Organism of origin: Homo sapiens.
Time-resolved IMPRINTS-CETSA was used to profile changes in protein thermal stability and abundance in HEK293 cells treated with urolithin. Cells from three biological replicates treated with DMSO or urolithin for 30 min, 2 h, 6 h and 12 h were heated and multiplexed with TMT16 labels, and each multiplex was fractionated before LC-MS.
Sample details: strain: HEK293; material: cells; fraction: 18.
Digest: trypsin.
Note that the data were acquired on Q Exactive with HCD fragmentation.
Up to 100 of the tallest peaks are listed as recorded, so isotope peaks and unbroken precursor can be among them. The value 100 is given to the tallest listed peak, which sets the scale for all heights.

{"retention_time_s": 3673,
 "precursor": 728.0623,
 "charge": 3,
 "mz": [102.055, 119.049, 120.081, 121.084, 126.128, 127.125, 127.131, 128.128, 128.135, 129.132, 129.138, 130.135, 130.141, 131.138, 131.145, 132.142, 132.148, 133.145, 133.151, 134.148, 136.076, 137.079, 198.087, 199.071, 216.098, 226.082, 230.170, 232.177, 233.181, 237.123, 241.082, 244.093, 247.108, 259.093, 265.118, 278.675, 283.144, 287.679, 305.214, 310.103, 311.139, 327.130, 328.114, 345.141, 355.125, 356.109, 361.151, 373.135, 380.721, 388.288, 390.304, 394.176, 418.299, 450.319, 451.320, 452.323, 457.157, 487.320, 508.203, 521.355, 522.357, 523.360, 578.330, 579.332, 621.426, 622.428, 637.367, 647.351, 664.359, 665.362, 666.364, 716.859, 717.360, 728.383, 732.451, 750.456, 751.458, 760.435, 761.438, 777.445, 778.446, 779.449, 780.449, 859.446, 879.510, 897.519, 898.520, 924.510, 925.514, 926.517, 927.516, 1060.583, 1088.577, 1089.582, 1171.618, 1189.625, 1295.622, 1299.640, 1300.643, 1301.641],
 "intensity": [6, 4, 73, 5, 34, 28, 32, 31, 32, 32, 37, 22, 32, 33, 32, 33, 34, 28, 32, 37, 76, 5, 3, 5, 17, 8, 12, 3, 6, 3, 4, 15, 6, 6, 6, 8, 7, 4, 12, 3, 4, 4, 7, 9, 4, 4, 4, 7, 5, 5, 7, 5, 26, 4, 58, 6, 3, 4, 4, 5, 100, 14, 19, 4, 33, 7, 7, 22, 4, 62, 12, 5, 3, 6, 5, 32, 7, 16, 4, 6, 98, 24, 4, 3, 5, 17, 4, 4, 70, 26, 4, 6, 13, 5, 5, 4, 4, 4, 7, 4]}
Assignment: (+304.21)-LC(+57.02)SLFYTNEEVAK(+304.21) 99%
PTMs: a TMTpro tag on the N-terminus, carbamidomethylation on C2 and a TMTpro tag on K13
Share of listed intensity explained: 92%
Backbone bonds with an ion: 11 of 12
Protein: Matrin-3 (MATR3, P43243)
Residues: 805-817
Neutral mass: 2181.165 Da
Stretches of unproven order: none
Fragment matches: imm(E) (102.06) | imm(F) (120.08) | imm(F) iso1 (121.08) | reporter ion (126.13) | reporter ion (127.13) | reporter ion (127.13) | reporter ion (128.13) | reporter ion (128.14) | reporter ion (129.13) | reporter ion (129.14) | reporter ion (130.14) | reporter ion (130.14) | reporter ion (131.14) | reporter ion (131.15) | reporter ion (132.14) | reporter ion (132.15) | reporter ion (133.15) | reporter ion (133.15) | reporter ion (134.15) | imm(Y) (136.08) | imm(Y) iso1 (137.08) | internal TN-H2O (198.09) | internal TN (216.10) | internal NE-H2O (226.08) | internal YT-CO (237.12) | internal EE-H2O (241.08) | internal NE (244.09) | internal YT-H2O (247.11) | internal EE (259.09) | internal YT (265.12) | internal FY-CO (283.14) | intact tag (305.21) | internal FY (311.14) | internal TNE-H2O (327.13) | internal TNE (345.14) | internal NEE-H2O (355.13) | internal C(+57.02)SL (361.15) | internal NEE (373.14) | a1 (390.30) | b1 (418.30) | y1 (451.32) | y1 iso1 (452.32) | internal YTNE (508.20) | y2 (522.36) | y2 iso1 (523.36) | b2 (578.33) | b2 iso1 (579.33) | y3 (621.43) | y3 iso1 (622.43) | a3 (637.37) | b3-H2O (647.35) | b3 (665.36) | b3 iso1 (666.36) | y4-H2O (732.45) | a4 (750.46) | a4 iso1 (751.46) | b4-H2O (760.44) | b4-H2O iso1 (761.44) | b4 (778.45) | b4 iso1 (779.45) | b4 iso2 (780.45) | y5 (879.51) | a5 (897.52) | a5 iso1 (898.52) | b5 (925.51) | b5 iso1 (926.52) | b5 iso2 (927.52) | a6 (1060.58) | b6 (1088.58) | b6 iso1 (1089.58) | b7-H2O (1171.62) | b7 (1189.63)